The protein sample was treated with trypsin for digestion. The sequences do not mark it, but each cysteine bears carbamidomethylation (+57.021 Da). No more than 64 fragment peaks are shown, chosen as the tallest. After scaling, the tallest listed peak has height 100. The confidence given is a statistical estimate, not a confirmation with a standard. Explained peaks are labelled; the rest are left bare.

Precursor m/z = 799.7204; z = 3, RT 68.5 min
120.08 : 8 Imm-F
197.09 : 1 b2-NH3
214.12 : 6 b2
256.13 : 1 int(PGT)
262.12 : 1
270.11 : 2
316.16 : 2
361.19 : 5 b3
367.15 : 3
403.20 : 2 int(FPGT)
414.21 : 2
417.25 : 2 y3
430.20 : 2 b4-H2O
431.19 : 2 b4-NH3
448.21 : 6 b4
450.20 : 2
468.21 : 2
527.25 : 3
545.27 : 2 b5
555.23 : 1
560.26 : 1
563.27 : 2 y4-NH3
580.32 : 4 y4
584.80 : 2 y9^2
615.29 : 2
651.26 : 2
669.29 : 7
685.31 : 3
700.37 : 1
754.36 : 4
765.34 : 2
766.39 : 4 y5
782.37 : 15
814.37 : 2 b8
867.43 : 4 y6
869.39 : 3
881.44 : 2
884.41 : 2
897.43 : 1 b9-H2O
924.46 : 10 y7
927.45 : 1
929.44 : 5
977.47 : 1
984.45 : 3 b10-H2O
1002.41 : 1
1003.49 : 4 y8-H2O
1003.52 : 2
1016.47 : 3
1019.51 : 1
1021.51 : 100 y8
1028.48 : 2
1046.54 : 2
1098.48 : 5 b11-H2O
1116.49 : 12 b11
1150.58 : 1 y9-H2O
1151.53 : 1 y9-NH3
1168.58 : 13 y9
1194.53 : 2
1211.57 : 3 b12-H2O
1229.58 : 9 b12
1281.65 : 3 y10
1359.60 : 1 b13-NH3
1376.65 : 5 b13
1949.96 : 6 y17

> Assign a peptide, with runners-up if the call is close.
1. VNFSPPGDTSNLFPGTWYLER, probability 99%

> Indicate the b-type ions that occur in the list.
b2, b3, b4, b5, b8, b11, b12 and b13.

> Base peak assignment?
m/z 1021.51 is identified as y8, representing the last 8 residues (PGTWYLER), charge 1+.

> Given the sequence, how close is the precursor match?
Calculated m/z 799.7218 implies an error of -1.8 ppm.

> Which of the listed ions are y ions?
y3, y4, y5, y6, y7, y8, y9, y10 and y17.